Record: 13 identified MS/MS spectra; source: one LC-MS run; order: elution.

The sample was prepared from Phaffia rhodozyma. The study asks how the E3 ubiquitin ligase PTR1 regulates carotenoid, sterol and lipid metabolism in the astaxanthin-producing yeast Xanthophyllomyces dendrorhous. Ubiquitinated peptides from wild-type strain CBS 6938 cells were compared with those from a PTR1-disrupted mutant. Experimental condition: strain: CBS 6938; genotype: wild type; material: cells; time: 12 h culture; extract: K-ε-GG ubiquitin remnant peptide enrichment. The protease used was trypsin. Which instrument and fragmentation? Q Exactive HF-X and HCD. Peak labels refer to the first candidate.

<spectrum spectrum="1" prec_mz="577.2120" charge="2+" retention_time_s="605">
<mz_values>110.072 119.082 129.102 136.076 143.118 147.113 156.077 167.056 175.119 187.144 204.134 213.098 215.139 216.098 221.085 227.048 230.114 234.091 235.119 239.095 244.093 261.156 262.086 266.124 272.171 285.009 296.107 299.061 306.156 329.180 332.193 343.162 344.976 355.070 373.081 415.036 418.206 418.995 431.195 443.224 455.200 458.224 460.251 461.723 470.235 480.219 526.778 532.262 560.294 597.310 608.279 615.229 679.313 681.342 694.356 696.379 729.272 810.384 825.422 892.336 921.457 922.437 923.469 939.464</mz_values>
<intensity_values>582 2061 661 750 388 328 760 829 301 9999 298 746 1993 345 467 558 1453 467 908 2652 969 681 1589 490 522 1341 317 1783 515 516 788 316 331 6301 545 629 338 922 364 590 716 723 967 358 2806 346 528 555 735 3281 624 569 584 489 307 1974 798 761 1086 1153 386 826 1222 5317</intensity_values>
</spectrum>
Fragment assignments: immonium H (110.072) | immonium Y (136.076) | y1 (156.077) | y2 (213.098) | a2 (234.091) | b2 (262.086) | y5 (455.200) | y6 (615.229) | y7 (729.272) | y8 (892.336)
Peptide candidates:
#1 TC[Carbamidomethyl]YNC[Carbamidomethyl]GGQGH [0.90]
Modifications: carbamidomethylation on C2 and carbamidomethylation on C5
Matched intensity: 11%
Cleavages seen: 6 of 9
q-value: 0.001
Protein: Zinc knuckle domain protein (A0A0F7SHP6)
Order not shown by the fragments: T1-C2, G6-Q8

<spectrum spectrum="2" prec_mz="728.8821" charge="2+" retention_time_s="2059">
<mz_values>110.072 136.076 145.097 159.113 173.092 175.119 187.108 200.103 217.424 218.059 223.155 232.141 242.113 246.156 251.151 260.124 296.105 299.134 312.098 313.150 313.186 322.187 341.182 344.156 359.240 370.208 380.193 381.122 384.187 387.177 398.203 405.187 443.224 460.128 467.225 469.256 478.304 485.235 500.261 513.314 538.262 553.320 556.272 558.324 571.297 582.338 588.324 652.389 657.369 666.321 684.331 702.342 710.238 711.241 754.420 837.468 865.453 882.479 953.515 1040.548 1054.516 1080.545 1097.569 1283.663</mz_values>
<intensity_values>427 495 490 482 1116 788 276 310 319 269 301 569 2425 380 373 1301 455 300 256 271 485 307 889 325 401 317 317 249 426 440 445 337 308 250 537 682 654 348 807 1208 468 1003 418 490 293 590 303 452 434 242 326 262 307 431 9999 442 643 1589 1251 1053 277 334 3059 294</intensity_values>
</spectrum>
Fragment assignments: a2 (145.097) | internal-SV-CO (159.113) | b2 (173.092) | y1 (175.119) | internal-SV (187.108) | internal-AQ (200.103) | y2 (232.141) | b3-H2O (242.113) | b3 (260.124) | internal-GSPA (313.150) | b4-H2O (341.182) | internal-GSAQ (344.156) | internal-SAQP (384.187) | b5-H2O (398.203) | b6-H2O (485.235) | y5 (513.314) | b7-H2O (556.272) | y6-H2O (582.338) | y7 (657.369) | b8-H2O (684.331) | b8 (702.342) | y8 (754.420) | y9-NH3 (865.453) | y9 (882.479) | y10 (953.515) | y11 (1040.548) | y12-NH3 (1080.545) | y12 (1097.569) | y14 (1283.663)
Peptide candidates:
#1 TASVGSAQPGSPALGR isolated at M+1 [0.99]
Modifications: none
Matched intensity: 69%
Cleavages seen: 11 of 15
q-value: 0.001
Protein: uridine/cytidine kinase (A0A0F7SQ17)
Order not shown by the fragments: T1-A2, G10-S11, P12-L14

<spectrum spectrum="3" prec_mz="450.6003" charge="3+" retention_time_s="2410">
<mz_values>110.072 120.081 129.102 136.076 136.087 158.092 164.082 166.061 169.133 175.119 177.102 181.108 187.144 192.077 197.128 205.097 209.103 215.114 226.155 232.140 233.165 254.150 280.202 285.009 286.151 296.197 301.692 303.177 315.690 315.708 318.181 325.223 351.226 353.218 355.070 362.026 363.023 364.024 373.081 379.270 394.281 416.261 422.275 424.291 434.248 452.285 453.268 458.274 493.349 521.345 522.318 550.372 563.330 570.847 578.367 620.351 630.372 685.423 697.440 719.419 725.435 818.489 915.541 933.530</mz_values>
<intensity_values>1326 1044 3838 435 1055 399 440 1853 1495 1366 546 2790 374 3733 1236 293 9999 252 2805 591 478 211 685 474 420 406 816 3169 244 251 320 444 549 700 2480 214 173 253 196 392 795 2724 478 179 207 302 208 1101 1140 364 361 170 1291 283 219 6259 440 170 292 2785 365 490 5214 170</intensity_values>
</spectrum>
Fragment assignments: immonium H (110.072) | immonium F (120.081) | y1-NH3 (158.092) | internal-PV-CO (169.133) | y1 (175.119) | internal-GF-CO (177.102) | a2 (181.108) | internal-PV (197.128) | internal-GF (205.097) | b2 (209.103) | y2-NH3 (215.114) | internal-PK (226.155) | y2 (232.140) | y3-NH3 (286.151) | internal-PVV (296.197) | y3 (303.177) | b6²⁺ (315.690) | internal-GFI (318.181) | internal-KPV (325.223) | internal-PVVG (353.218) | y4 (416.261) | internal-PKPV (422.275) | internal-KPVV (424.291) | b4 (434.248) | y9²⁺ (458.274) | internal-PKPVV (521.345) | y10²⁺ (522.318) | y5 (563.330) | y11²⁺ (570.847) | internal-PKPVVG (578.367) | y6 (620.351) | b6 (630.372) | y7 (719.419) | y8 (818.489) | y9 (915.541) | b9 (933.530)
Peptide candidates:
#1 AHPKPVVGFIAGR isolated at M+1 [0.99]
Modifications: none
Matched intensity: 70%
Cleavages seen: 11 of 12
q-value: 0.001
Protein: Succinate--CoA ligase [ADP-forming] subunit alpha, mitochondrial (A0A0F7SM56)
Order not shown by the fragments: A1-H2

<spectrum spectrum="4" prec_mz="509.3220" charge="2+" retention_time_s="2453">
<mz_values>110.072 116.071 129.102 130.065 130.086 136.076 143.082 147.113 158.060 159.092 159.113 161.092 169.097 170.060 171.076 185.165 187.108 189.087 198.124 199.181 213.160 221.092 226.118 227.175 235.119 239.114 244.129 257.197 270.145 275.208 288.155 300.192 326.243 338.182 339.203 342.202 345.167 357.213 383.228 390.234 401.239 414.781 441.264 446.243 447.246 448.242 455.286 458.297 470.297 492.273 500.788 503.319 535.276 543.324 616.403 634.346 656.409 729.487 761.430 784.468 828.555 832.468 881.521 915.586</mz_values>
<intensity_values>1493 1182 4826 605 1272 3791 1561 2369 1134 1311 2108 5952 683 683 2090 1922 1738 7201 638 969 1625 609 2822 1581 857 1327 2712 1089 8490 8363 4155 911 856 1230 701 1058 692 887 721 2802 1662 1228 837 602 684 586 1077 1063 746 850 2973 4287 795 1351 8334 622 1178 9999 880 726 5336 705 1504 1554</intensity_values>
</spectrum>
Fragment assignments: y1-H2O (129.102) | y1-NH3 (130.086) | y1 (147.113) | internal-SV-CO (159.113) | a2 (161.092) | internal-SV-H2O (169.097) | b2-H2O (171.076) | internal-VL-CO (185.165) | internal-SV (187.108) | b2 (189.087) | internal-LL-CO (199.181) | internal-VL (213.160) | internal-LL (227.175) | internal-DK (244.129) | y2-H2O (257.197) | b3-H2O (270.145) | y2 (275.208) | b3 (288.155) | y5-NH3²⁺ (300.192) | internal-VLL (326.243) | internal-LLD (342.202) | internal-LDK (357.213) | b4-H2O (383.228) | y3 (390.234) | b4 (401.239) | y7²⁺ (414.781) | internal-LLLD (455.286) | y8²⁺ (458.297) | internal-LLDK (470.297) | y4 (503.319) | y5 (616.403) | y6 (729.487) | y7 (828.555) | y8 (915.586)
Peptide candidates:
#1 TSVLLLDKK isolated at M+1 [0.99]
Modifications: none
Matched intensity: 74%
Cleavages seen: 8 of 8
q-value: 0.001
Protein: Puromycin-sensitive aminopeptidase and related aminopeptidases (A0A0F7SL58)
Order not shown by the fragments: none

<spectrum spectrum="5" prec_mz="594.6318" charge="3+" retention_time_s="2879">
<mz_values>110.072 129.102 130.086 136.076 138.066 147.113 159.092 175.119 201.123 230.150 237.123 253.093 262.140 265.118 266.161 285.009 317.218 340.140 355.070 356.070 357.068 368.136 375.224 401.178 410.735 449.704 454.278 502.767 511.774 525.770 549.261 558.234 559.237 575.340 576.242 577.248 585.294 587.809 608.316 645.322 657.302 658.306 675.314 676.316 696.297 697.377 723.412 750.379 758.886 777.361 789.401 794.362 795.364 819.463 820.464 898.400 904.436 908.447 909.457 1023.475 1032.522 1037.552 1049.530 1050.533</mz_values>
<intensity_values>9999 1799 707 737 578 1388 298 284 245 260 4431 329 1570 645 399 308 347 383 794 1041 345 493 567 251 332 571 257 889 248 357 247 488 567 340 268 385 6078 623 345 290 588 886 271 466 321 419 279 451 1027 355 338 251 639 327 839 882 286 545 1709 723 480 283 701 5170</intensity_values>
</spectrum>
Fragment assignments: immonium H (110.072) | y1-H2O (129.102) | y1-NH3 (130.086) | immonium Y (136.076) | y1 (147.113) | immonium W (159.092) | a2 (237.123) | internal-DH (253.093) | b2 (265.118) | internal-HK (266.161) | y3 (317.218) | y4 (454.278) | y10²⁺ (587.809) | y11²⁺ (645.322) | y6 (697.377) | y13-NH3²⁺ (750.379) | y13²⁺ (758.886) | y8 (909.457) | y9 (1037.552)
Peptide candidates:
#1 TYNLDHKPDGWHGLK isolated at M+1 [0.99]
Modifications: none
Matched intensity: 45%
Cleavages seen: 9 of 14
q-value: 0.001
Protein: Nucleolar GTP-binding protein 2 (A0A0F7SRX9)
Order not shown by the fragments: T1-Y2, N3-L4, P8-D9, G10-W11, G13-L14

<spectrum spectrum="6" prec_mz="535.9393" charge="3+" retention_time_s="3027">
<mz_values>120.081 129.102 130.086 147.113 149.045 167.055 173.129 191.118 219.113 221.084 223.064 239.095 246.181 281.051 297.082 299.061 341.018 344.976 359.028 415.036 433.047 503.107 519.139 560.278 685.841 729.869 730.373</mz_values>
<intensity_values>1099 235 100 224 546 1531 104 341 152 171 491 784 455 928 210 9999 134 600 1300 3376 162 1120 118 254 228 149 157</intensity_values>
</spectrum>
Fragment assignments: immonium F (120.081) | y1-H2O (129.102) | y1-NH3 (130.086) | y1 (147.113) | a2 (191.118) | b2 (219.113) | y2 (246.181) | y11-NH3²⁺ (685.841) | y12²⁺ (729.869) | y12²⁺ iso1 (730.373)
Peptide candidates:
#1 FAQGHFEK[GG]SVDVK [0.85]
Modifications: a diglycine remnant of ubiquitin on K8
Matched intensity: 13%
Cleavages seen: 4 of 12
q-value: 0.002
Protein: 60s ribosomal protein l3 (A0A0F7SSD0)
Order not shown by the fragments: Q3-D11

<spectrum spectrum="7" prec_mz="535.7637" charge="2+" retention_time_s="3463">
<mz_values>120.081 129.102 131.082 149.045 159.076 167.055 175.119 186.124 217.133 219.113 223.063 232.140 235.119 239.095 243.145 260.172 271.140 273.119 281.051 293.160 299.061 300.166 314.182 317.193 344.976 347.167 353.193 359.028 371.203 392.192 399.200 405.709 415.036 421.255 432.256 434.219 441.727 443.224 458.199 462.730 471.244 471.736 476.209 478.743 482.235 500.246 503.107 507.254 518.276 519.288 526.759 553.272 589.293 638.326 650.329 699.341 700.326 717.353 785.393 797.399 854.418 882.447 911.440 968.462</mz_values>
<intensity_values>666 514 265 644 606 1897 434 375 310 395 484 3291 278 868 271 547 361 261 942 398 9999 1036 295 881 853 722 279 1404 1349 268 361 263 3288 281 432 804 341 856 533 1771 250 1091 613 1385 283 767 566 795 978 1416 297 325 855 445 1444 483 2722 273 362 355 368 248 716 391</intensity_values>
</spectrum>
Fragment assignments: immonium F (120.081) | a2 (131.082) | b2 (159.076) | y1 (175.119) | b4 (273.119) | y7²⁺ (399.200) | y4 (432.256) | y5 (519.288) | y6 (650.329) | y7 (797.399) | y8 (854.418) | y9 (911.440) | y10 (968.462)
Peptide candidates:
#1 TGGGFMSGLSR isolated at M+1 [0.90]
Modifications: none
Matched intensity: 13%
Cleavages seen: 8 of 10
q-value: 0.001
Protein: OTU (Ovarian tumor)-like cysteine protease (A0A0F7SYA2)
Order not shown by the fragments: G8-S10

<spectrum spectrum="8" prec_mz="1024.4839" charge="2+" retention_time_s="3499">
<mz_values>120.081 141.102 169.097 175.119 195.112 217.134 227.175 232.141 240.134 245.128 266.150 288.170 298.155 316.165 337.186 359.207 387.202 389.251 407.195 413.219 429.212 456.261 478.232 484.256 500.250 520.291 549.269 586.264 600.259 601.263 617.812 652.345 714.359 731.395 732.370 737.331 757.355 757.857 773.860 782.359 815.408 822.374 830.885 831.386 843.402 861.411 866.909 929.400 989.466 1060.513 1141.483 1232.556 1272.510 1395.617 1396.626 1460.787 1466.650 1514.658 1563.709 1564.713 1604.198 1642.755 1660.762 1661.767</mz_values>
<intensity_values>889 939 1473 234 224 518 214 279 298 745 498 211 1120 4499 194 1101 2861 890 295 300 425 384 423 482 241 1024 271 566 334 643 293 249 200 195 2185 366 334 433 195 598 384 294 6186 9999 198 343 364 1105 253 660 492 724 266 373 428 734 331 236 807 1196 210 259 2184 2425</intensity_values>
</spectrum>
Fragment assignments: immonium F (120.081) | a2 (141.102) | b2 (169.097) | internal-PP (195.112) | internal-PF-CO (217.134) | internal-PF (245.128) | internal-APP (266.150) | a3 (288.170) | b3-H2O (298.155) | b3 (316.165) | internal-APPA (337.186) | a4 (359.207) | b4 (387.202) | y2 (389.251) | internal-PFAP (413.219) | internal-PPAY (429.212) | a5 (456.261) | b5 (484.256) | y3 (520.291) | internal-PDMK[GG] (586.264) | internal-PPAYGD (601.263) | b7 (652.345) | y5-H2O (714.359) | y5 (732.370) | y13²⁺ (782.359) | b8 (815.408) | y14-NH3²⁺ (822.374) | y14²⁺ (830.885) | y14²⁺ iso1 (831.386) | y6-H2O (843.402) | y6 (861.411) | y7 (989.466) | y8 (1060.513) | y10 (1232.556) | y11 (1395.617) | y11 iso1 (1396.626) | y12 (1466.650) | y13 (1563.709) | y13 iso1 (1564.713) | y14-H2O (1642.755) | y14 (1660.762) | y14 iso1 (1661.767)
Peptide candidates:
#1 APFAPPAYGDAQEPDMK[GG]K isolated at M+1 [0.95]
Modifications: a diglycine remnant of ubiquitin on K17
Matched intensity: 87%
Cleavages seen: 13 of 17
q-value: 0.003
Protein: Apc amino acid permease (A0A0F7SPS4)
Order not shown by the fragments: A1-P2, G9-D10, P14-D15, K17-K18

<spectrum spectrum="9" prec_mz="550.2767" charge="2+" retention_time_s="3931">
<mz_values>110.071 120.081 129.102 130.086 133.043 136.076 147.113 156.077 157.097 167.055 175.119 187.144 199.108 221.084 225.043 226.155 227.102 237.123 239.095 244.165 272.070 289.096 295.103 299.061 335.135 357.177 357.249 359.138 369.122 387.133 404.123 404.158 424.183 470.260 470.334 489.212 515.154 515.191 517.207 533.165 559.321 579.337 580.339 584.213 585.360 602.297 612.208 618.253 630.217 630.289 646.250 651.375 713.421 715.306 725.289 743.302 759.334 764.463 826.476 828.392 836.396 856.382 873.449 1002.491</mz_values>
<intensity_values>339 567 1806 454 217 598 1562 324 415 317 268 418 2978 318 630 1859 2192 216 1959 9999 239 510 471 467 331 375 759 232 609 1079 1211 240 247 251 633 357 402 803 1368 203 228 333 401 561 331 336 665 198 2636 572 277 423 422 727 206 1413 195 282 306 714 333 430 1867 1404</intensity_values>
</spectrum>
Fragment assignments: y1-H2O (129.102) | y1-NH3 (130.086) | immonium C(cam) (133.043) | y1 (147.113) | a2 (199.108) | y2-H2O (226.155) | b2 (227.102) | y2 (244.165) | internal-C[Carbamidomethyl]Q (289.096) | internal-QDL (357.177) | y3 (357.249) | a3 (359.138) | b3-H2O (369.122) | b3 (387.133) | internal-C[Carbamidomethyl]QD (404.123) | internal-QDLL (470.260) | y4 (470.334) | b4 (515.191) | internal-C[Carbamidomethyl]QDL (517.207) | internal-EC[Carbamidomethyl]QD (533.165) | y5 (585.360) | b5-H2O (612.208) | b5 (630.217) | y6 (713.421) | a6 (715.306) | b6-H2O (725.289) | b6 (743.302) | a7 (828.392) | b7 (856.382) | y7 (873.449) | y8 (1002.491)
Peptide candidates:
#1 PEC[Carbamidomethyl]QDLLPK [0.99]
Modifications: carbamidomethylation on C3
Matched intensity: 75%
Cleavages seen: 8 of 8
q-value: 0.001
Order not shown by the fragments: none

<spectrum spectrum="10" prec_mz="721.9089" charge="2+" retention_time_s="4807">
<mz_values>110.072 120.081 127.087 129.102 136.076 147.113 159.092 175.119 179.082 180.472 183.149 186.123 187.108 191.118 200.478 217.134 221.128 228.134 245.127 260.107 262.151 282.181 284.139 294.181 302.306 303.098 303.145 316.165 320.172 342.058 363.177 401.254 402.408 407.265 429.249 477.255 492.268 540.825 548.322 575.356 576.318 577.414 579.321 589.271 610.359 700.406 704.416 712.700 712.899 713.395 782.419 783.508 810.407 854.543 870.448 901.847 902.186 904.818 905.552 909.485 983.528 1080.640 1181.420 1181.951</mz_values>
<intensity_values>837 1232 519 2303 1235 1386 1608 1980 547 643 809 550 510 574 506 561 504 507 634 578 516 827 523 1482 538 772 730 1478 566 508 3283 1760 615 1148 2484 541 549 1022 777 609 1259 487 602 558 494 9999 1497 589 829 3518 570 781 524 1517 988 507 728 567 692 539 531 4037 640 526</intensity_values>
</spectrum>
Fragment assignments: immonium Y (136.076) | y1 (175.119) | a1 (179.082) | y2-NH3 (245.127) | y2 (262.151) | internal-API (282.181) | b2 (363.177) | b8²⁺ (492.268) | y10²⁺ (540.825) | b4 (589.271) | y11-NH3²⁺ (610.359) | p-H2O²⁺ (712.899) | p-NH3²⁺ (713.395) | y7 (783.508) | y8 (854.543) | b7 (870.448) | b8 (983.528) | y10 (1080.640)
Peptide candidates:
#1 [Carbamyl]-YRPEAPILVVSR [0.85]
Modifications: carbamylation on the N-terminus
Matched intensity: 33%
Cleavages seen: 7 of 11
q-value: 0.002
Protein: Pyruvate kinase (A0A0F7SM74)
Order not shown by the fragments: Y1-R2, P3-E4, P6-I7

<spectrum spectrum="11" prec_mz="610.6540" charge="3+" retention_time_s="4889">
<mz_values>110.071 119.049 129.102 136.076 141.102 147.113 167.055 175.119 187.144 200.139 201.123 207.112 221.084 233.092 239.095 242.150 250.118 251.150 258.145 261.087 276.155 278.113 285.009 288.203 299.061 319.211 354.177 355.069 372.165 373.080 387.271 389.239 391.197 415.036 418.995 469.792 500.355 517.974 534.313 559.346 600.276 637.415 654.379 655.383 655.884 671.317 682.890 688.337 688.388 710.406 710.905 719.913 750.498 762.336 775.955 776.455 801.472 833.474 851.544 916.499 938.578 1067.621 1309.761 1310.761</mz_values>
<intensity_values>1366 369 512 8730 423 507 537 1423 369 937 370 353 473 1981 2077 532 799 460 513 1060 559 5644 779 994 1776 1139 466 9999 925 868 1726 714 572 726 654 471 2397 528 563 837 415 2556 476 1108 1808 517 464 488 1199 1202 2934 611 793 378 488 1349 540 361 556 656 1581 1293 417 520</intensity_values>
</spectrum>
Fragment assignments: immonium H (110.071) | y1-H2O (129.102) | immonium Y (136.076) | y1 (147.113) | a2 (207.112) | y2-H2O (258.145) | y2 (276.155) | b3 (372.165) | y3 (389.239) | y5 (559.346) | b5 (600.276) | b6 (671.317) | y6 (688.388) | y7 (801.472) | y8 (916.499)
Peptide candidates:
#1 YAHIDAK[GG]DIEAVIEK isolated at M+1 [0.99]
Modifications: a diglycine remnant of ubiquitin on K7
Matched intensity: 23%
Cleavages seen: 10 of 14
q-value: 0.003
Protein: Heat shock protein (A0A0F7SR66)
Order not shown by the fragments: Y1-H3, I4-D5, A11-V12

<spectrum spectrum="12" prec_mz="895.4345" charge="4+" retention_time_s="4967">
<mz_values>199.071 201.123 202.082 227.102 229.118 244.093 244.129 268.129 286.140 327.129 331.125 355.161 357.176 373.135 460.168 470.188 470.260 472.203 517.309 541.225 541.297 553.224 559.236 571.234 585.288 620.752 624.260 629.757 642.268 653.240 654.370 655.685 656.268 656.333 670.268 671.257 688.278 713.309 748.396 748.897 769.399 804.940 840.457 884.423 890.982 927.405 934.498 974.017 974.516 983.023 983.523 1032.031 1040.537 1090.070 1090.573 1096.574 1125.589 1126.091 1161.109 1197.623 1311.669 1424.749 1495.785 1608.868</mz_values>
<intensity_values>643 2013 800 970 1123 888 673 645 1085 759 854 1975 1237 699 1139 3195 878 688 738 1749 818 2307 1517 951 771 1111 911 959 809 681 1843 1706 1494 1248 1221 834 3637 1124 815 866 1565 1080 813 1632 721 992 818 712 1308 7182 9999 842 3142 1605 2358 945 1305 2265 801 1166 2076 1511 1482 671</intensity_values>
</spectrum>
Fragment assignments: a2 (201.123) | internal-SN (202.082) | internal-EP (227.102) | b2 (229.118) | internal-NE (244.093) | internal-TAA (244.129) | internal-AVD (286.140) | internal-SNE (331.125) | internal-PEQ (355.161) | internal-AAVD (357.176) | internal-NEE (373.135) | internal-SNEE (460.168) | internal-NEEP (470.188) | internal-PSTAL (470.260) | y3 (517.309) | b5-H2O (541.225) | internal-PSTALA (541.297) | b5 (559.236) | internal-PEQDT (571.234) | internal-PEQDTA (642.268) | y4 (654.370) | y17³⁺ (655.685) | y10²⁺ (656.333) | b6-H2O (670.268) | b6-NH3 (671.257) | b6 (688.278) | y12²⁺ (748.396) | y12²⁺ iso1 (748.897) | y5 (769.399) | y13²⁺ (804.940) | y14²⁺ (840.457) | y6 (884.423) | y15²⁺ (890.982) | y16²⁺ (934.498) | y17-H2O²⁺ (974.017) | y17-NH3²⁺ (974.516) | y17²⁺ (983.023) | y17²⁺ iso1 (983.523) | y18-NH3²⁺ (1032.031) | y18²⁺ (1040.537) | y19²⁺ (1090.070) | y19²⁺ iso1 (1090.573) | y8 (1096.574) | y20²⁺ (1125.589) | y20²⁺ iso1 (1126.091) | y21²⁺ (1161.109) | y9 (1197.623) | y10 (1311.669) | y11 (1424.749) | y12 (1495.785) | y13 (1608.868)
Peptide candidates:
#1 EVSNEEPEQDTAAVDPSTALALNTIVDDHK[GG]QK [0.90]
#2 EVSNEEPEQDTAAVDPSTALALNTIVDDHKQK[GG] [0.05]
The doubt is over which residue is modified.
Modifications: a diglycine remnant of ubiquitin on K30
Matched intensity: 86%
Cleavages seen: 21 of 31
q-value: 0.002
Protein: Uncharacterized conserved protein (A0A0F7SU80)
Order not shown by the fragments: E1-V2, S3-E5, P7-T11, I25-V26, K30-K32

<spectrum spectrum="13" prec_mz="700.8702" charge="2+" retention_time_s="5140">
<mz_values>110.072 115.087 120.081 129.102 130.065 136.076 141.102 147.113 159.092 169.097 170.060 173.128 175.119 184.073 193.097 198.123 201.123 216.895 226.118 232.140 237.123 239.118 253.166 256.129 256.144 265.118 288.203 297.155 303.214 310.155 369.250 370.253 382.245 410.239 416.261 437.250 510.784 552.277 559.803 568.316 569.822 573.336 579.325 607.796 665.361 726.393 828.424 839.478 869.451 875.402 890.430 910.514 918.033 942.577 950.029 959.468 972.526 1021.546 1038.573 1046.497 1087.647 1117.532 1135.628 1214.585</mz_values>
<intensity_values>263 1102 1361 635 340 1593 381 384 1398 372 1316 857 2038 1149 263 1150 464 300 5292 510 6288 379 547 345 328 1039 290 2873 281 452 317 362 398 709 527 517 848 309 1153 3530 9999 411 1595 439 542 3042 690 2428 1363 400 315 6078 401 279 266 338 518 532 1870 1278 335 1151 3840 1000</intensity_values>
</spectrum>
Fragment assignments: immonium F (120.081) | immonium Y (136.076) | y1 (175.119) | internal-PQ-CO (198.123) | internal-PQ (226.118) | a2 (237.123) | b2 (265.118) | y2 (288.203) | internal-PQA (297.155) | internal-PQAL (410.239) | y3 (416.261) | y9-NH3²⁺ (559.803) | y9²⁺ (568.316) | y4 (579.325) | y5 (726.393) | y6 (839.478) | y7 (910.514) | y8-NH3 (1021.546) | y8 (1038.573) | y9 (1135.628)
Peptide candidates:
#1 TYPQALFYQLR isolated at M+1 [0.90]
Modifications: none
Matched intensity: 58%
Cleavages seen: 9 of 10
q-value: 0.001
Protein: Histone acetyltransferase SAGA, TRRAP/TRA1 component, PI-3 kinase superfamily (A0A0F7SLU9)
Order not shown by the fragments: T1-Y2